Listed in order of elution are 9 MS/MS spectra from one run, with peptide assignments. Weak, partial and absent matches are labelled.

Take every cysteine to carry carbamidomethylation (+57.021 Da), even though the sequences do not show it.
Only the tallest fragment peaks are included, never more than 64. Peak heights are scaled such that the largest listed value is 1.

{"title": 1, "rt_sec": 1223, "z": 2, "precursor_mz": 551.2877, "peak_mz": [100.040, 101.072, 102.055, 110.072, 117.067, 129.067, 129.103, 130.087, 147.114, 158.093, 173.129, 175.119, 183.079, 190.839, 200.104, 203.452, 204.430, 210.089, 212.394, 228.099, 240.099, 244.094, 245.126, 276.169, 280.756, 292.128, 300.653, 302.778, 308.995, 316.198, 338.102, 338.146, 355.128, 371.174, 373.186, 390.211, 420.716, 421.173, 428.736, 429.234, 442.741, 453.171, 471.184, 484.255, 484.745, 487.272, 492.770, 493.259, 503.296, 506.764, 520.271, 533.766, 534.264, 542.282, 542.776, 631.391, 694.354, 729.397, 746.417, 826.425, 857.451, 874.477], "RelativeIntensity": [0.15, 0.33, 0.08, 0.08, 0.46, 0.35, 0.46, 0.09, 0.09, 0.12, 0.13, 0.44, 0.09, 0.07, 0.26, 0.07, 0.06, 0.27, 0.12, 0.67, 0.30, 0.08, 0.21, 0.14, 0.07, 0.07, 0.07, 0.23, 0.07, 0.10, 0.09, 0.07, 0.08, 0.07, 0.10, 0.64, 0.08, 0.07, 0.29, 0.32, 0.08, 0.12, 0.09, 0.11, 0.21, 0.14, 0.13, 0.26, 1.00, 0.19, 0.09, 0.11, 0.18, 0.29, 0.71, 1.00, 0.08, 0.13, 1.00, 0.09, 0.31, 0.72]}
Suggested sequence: [Formyl]-AQQDKLNTR
Certainty: 90%
Alternative assignments: none in contention
Monoisotopic mass: 1100.5574 Da; Intensity explained: 67%; Cleavages seen: 8 of 8
Fragment matches:
- b1+, 100.04
- imm. Q, 101.07
- y1-NH3+, 158.09
- y1+, 175.12
- a2+, 200.10
- b2-H2O+, 210.09
- b2+, 228.10
- int. QD, 244.09
- y2+, 276.17
- y5++, 316.20
- b3-H2O+, 338.15
- y3-NH3+, 373.19
- y3+, 390.21
- y7-H2O++, 428.74
- y7-H2O++ isotope, 429.23
- b4-H2O+, 453.17
- b4+, 471.18
- y8-H2O++, 492.77
- y8-NH3++, 493.26
- y4+, 503.30
- parent-H2O++, 542.28
- parent-NH3++, 542.78
- y5+, 631.39
- b6-H2O+, 694.35
- y6-NH3+, 729.40
- y6+, 746.42
- y7-NH3+, 857.45
- y7+, 874.48

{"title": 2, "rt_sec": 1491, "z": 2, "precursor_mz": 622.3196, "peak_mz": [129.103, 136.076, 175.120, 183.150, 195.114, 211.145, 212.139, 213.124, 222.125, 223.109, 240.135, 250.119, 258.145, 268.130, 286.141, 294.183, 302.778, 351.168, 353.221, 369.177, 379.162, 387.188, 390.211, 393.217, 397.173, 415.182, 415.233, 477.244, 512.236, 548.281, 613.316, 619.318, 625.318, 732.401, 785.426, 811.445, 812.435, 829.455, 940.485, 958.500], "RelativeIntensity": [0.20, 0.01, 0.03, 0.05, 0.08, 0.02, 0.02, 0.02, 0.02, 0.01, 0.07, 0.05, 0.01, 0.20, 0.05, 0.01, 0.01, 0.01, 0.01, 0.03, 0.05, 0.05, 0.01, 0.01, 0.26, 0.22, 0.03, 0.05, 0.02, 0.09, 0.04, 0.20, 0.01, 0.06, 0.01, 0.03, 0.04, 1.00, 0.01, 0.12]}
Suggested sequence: [Formyl]-EKEPIAASTNR
Certainty: 70%
Alternative assignments: EK[Formyl]EPIAASTNR, 15%
Same sequence; the site is what is uncertain.
Fragment matches (top candidate):
- y1+, 175.12
- int. PI-CO, 183.15
- int. PI, 211.15
- a2+, 258.15
- b2-H2O+, 268.13
- b2+, 286.14
- int. PIAA, 353.22
- a3+, 387.19
- y3+, 390.21
- b3-H2O+, 397.17
- b3+, 415.18
- y8++, 415.23
- y4+, 477.24
- b4+, 512.24
- y5+, 548.28
- parent-H2O++, 613.32
- y6+, 619.32
- b5+, 625.32
- y7+, 732.40
- y8-H2O+, 811.45
- y8-NH3+, 812.44
- y8+, 829.46
- y9-H2O+, 940.49
- y9+, 958.50

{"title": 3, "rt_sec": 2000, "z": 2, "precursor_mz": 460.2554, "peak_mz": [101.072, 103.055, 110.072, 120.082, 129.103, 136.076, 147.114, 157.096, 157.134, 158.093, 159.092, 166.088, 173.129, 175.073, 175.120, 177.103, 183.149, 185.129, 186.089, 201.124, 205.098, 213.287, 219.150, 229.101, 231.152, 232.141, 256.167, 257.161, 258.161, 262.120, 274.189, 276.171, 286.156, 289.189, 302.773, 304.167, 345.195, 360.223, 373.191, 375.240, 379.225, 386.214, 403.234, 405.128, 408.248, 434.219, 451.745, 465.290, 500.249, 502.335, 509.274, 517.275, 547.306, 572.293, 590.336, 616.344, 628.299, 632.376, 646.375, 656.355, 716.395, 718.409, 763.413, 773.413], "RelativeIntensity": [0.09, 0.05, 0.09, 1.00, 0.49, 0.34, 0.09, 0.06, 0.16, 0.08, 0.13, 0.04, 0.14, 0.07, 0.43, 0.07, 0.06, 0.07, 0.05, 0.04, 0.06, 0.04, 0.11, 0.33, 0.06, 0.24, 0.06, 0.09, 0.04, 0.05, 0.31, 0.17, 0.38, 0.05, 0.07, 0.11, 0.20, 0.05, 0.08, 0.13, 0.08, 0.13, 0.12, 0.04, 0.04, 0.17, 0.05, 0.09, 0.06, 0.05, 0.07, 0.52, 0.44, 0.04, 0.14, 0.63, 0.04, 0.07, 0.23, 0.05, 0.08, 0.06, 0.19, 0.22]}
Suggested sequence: [Formyl]-KFVNEVR
Certainty: 80%
Alternative assignments: K[Formyl]FVNEVR, 5%
Same sequence; the site is what is uncertain.
Fragment matches (top candidate):
- imm. F, 120.08
- a1+, 129.10
- b1+, 157.10
- y1-NH3+, 158.09
- y1+, 175.12
- y2-NH3+, 257.16
- y2+, 274.19
- a2+, 276.17
- b2-H2O+, 286.16
- b2+, 304.17
- a3+, 375.24
- b3+, 403.23
- parent-NH3++, 451.75
- b4-NH3+, 500.25
- b4+, 517.28
- y5+, 616.34
- y6+, 763.41

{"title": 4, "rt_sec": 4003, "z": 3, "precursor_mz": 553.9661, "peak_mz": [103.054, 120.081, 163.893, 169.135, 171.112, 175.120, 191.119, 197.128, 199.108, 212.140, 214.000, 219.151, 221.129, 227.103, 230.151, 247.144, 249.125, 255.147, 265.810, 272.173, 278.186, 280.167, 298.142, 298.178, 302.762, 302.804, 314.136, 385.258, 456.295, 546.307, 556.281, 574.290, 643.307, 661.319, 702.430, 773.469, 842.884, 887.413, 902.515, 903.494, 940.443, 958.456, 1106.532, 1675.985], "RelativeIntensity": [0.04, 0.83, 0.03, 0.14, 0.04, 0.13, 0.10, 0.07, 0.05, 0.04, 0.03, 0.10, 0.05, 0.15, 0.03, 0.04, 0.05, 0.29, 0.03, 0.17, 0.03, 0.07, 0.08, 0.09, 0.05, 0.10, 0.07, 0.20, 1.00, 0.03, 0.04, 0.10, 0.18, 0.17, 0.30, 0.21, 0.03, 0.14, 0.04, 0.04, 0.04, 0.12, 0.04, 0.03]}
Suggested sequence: PVTFESPEAFVALPR
Certainty: 99%
Alternative assignments: none in contention
Monoisotopic mass: 1658.8668 Da; Intensity explained: 89%; Cleavages seen: 12 of 14
Fragment matches:
- imm. F, 120.08
- a2+, 169.14
- int. VA, 171.11
- y1+, 175.12
- b2+, 197.13
- int. PE-CO, 199.11
- int. FV-CO, 219.15
- int. TF-CO, 221.13
- int. PE, 227.10
- int. FV, 247.14
- int. TF, 249.13
- y2-NH3+, 255.15
- y2+, 272.17
- y5++, 278.19
- b3-H2O+, 280.17
- int. PEA, 298.14
- b3+, 298.18
- int. ESP, 314.14
- y3+, 385.26
- y4+, 456.30
- b5-H2O+, 556.28
- b5+, 574.29
- b6-H2O+, 643.31
- b6+, 661.32
- y6+, 702.43
- y7+, 773.47
- b8+, 887.41
- y8+, 902.52
- b9-H2O+, 940.44
- b9+, 958.46

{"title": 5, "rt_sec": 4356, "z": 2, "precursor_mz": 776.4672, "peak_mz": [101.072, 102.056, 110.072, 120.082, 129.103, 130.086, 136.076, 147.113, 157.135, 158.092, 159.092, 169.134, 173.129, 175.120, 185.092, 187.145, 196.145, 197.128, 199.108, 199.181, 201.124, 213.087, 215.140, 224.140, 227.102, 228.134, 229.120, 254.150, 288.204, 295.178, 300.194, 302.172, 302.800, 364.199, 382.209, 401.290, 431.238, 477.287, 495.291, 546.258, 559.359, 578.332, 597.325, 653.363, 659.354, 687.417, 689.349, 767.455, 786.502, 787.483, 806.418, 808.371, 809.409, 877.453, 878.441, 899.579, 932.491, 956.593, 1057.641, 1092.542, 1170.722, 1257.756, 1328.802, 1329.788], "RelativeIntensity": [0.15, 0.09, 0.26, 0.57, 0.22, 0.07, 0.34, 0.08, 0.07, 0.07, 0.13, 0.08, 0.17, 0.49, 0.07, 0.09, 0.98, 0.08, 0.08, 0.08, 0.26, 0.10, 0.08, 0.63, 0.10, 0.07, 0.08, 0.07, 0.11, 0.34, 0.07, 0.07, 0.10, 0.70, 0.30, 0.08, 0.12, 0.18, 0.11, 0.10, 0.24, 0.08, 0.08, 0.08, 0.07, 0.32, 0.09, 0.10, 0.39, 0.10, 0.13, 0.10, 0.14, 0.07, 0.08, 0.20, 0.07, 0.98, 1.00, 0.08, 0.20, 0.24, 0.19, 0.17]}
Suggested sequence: no reliable match

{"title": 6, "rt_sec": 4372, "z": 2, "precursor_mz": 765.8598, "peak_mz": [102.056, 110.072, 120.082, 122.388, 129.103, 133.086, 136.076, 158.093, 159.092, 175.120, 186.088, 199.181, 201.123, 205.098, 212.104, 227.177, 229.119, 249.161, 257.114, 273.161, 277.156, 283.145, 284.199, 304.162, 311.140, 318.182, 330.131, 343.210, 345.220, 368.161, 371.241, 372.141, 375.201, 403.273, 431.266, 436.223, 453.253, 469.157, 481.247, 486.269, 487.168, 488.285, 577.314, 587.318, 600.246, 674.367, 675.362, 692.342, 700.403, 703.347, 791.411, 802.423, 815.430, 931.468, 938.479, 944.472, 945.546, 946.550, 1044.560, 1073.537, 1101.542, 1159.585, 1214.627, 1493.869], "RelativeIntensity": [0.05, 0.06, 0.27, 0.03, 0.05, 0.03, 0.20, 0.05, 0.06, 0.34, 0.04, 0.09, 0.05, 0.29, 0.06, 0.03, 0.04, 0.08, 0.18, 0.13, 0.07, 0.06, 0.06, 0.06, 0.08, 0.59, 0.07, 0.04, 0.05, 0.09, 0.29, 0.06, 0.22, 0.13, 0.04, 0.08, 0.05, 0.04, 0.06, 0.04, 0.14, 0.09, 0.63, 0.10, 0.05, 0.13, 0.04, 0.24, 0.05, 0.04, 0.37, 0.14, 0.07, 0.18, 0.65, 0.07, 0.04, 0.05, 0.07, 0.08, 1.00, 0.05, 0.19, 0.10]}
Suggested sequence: [Formyl]-EVDDLEQWIAER
Certainty: 90%
Alternative assignments: none in contention
Monoisotopic mass: 1529.6998 Da; Intensity explained: 23%; Cleavages seen: 10 of 11
Fragment matches:
- imm. E, 102.06
- y1-NH3+, 158.09
- imm. W, 159.09
- y1+, 175.12
- a2+, 229.12
- b2+, 257.11
- y2+, 304.16
- int. VDD, 330.13
- b3+, 372.14
- y3+, 375.20
- b4-H2O+, 469.16
- b4+, 487.17
- y4+, 488.29
- b5+, 600.25
- y5+, 674.37
- y6+, 802.42
- y7+, 931.47
- y8+, 1044.56
- y9+, 1159.59

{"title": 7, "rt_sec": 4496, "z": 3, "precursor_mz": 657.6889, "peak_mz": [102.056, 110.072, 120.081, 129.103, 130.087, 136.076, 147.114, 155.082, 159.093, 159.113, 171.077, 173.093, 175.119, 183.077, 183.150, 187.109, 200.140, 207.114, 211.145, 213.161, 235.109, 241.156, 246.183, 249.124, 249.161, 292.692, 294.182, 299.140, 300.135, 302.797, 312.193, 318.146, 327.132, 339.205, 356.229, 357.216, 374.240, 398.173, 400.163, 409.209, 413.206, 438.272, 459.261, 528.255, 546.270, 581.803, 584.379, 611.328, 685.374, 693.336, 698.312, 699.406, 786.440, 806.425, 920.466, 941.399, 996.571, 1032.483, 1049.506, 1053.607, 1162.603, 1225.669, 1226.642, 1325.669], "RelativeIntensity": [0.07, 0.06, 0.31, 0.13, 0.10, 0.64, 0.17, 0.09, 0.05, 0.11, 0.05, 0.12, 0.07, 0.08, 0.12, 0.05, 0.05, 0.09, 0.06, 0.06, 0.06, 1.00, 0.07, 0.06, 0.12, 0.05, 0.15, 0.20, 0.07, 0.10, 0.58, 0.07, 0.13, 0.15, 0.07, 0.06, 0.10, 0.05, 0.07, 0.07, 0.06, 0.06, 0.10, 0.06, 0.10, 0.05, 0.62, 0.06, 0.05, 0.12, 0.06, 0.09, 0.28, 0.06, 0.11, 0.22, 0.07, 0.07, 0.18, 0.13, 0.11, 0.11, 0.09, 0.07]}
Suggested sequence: [Formyl]-VLAFTSVGDGPLSDPIQVK
Certainty: 85%
Alternative assignments: none in contention
Monoisotopic mass: 1970.0361 Da; Intensity explained: 58%; Cleavages seen: 11 of 18
Fragment matches:
- imm. F, 120.08
- y1-H2O+, 129.10
- y1-NH3+, 130.09
- y1+, 147.11
- int. GP, 155.08
- int. SV-CO, 159.11
- int. PL-CO, 183.15
- int. SV, 187.11
- int. PL, 211.15
- a2+, 213.16
- b2+, 241.16
- y2+, 246.18
- int. FT, 249.12
- y5++, 292.69
- b3-H2O+, 294.18
- b3+, 312.19
- int. GDGP, 327.13
- int. PIQ, 339.21
- y3-H2O+, 356.23
- y3-NH3+, 357.22
- y3+, 374.24
- int. PLSD, 413.21
- int. PIQV, 438.27
- b4+, 459.26
- y5+, 584.38
- y6+, 699.41
- y7+, 786.44
- y9+, 996.57
- y10+, 1053.61

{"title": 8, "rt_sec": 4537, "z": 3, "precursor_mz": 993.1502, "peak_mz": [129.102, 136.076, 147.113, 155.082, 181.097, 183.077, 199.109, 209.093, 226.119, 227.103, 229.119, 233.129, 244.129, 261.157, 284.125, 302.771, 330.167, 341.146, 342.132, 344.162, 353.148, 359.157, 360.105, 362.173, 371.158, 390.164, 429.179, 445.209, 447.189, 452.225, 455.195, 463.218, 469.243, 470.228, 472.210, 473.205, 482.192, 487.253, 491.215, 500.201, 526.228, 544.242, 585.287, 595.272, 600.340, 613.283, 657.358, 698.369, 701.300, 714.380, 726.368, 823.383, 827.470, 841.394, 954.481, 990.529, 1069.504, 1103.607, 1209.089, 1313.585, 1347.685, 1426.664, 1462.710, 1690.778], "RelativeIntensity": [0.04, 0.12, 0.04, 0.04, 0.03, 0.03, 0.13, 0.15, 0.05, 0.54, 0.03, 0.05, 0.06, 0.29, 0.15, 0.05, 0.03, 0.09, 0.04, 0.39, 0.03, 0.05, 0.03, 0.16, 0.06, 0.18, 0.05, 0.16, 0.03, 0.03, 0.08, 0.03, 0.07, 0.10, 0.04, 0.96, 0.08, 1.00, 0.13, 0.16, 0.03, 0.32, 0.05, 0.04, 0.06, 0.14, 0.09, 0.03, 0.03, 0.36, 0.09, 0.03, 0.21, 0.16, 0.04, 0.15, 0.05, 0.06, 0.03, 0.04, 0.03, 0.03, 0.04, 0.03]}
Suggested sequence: [Formyl]-TPYTAPGESEILDLDDELYLGGLPENK
Certainty: 80%
Alternative assignments: TPYT[Formyl]APGESEILDLDDELYLGGLPENK, 5%
Same sequence; the site is what is uncertain.
Fragment matches (top candidate):
- y1-H2O+, 129.10
- imm. Y, 136.08
- y1+, 147.11
- int. PG, 155.08
- a2+, 199.11
- b2-H2O+, 209.09
- int. APG, 226.12
- b2+, 227.10
- int. LD, 229.12
- y4++, 244.13
- y2+, 261.16
- int. PGE, 284.13
- int. SEI, 330.17
- int. PEN, 341.15
- int. DDE, 360.11
- a3+, 362.17
- int. PGES, 371.16
- b3+, 390.16
- a4+, 463.22
- y4-H2O+, 469.24
- y4-NH3+, 470.23
- b4-H2O+, 473.21
- y4+, 487.25
- b4+, 491.22
- int. PGESE, 500.20
- b5-H2O+, 544.24
- y5+, 600.34
- int. PGESEI, 613.28
- y6+, 657.36
- y7+, 714.38
- y8+, 827.47
- y9+, 990.53
- y10+, 1103.61
- y12+, 1347.69
- y13+, 1462.71

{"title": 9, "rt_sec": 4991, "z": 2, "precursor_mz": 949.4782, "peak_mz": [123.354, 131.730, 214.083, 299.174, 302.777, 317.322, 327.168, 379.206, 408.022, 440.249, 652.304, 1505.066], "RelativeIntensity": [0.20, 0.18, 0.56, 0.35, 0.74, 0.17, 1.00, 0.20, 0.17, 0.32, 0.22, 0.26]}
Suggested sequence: [Formyl]-GQILVDFFNALSDATMK
Certainty: 40%
Alternative assignments: none in contention
Fragment matches:
- b2+, 214.08
- a3+, 299.17
- b3+, 327.17
- y3+, 379.21
- b4+, 440.25
- y6+, 652.30

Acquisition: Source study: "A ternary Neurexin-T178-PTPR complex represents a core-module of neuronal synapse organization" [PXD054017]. The study's record names Mus musculus and Rattus norvegicus. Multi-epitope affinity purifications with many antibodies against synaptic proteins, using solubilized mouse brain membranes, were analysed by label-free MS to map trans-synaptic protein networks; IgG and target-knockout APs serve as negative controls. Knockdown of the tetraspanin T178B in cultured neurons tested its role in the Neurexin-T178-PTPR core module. The digestion used trypsin. MS2 fragmentation method: HCD.